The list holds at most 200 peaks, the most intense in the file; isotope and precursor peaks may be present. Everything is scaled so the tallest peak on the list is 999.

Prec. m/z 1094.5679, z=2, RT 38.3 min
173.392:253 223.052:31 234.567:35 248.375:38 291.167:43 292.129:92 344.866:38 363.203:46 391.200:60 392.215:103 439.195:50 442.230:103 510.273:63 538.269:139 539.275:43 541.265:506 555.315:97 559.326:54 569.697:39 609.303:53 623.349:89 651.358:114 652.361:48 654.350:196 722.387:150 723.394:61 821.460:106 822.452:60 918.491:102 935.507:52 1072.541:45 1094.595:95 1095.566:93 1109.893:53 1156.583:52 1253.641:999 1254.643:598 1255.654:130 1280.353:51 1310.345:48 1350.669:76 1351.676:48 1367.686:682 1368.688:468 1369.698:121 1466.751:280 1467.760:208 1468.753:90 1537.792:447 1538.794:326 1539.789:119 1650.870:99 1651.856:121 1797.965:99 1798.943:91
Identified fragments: 291.167 y3+, 292.129 b3+, 363.203 a4+, 391.200 b4+, 392.215 y4+, 510.273 a5+, 538.269 b5+, 539.275 b5+ isotope, 651.358 b6+, 652.361 b6+ isotope, 654.350 y6+, 722.387 b7+, 723.394 b7+ isotope, 821.460 b8+, 918.491 b9-NH3+, 935.507 b9+, 1156.583 y11+, 1253.641 y12+, 1254.643 y12+ isotope, 1255.654 y12+ 2nd isotope, 1350.669 y13-NH3+, 1351.676 y13-NH3+ isotope, 1367.686 y13+, 1368.688 y13+ isotope, 1369.698 y13+ 2nd isotope, 1466.751 y14+, 1467.760 y14+ isotope, 1468.753 y14+ 2nd isotope, 1537.792 y15+, 1538.794 y15+ isotope, 1539.789 y15+ 2nd isotope, 1650.870 y16+, 1797.965 y17+
Candidate sequences:
- YGAVFIAVNPSTNTVYVTSGK, 0.99
Calculated monoisotopic mass: 2187.1212 Da
Precursor mass error: +0.0 ppm
Share of listed intensity explained: 75%
Cleavages seen: 11 of 20
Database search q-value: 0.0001
Source protein: YncE family protein (FEAC_11740, A0A0D8FUT1)
Taxon: Ferrimicrobium acidiphilum
Order not fixed by the main ion series: Y1-A3, S11-V15, Y16-V17, S19-K21

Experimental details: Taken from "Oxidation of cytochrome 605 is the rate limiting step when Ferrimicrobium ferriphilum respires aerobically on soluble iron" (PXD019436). Species: Ferrimicrobium acidiphilum DSM 19497. The digest was prepared with trypsin. The mass spectrometer used was Orbitrap Fusion, with HCD as the fragmentation method.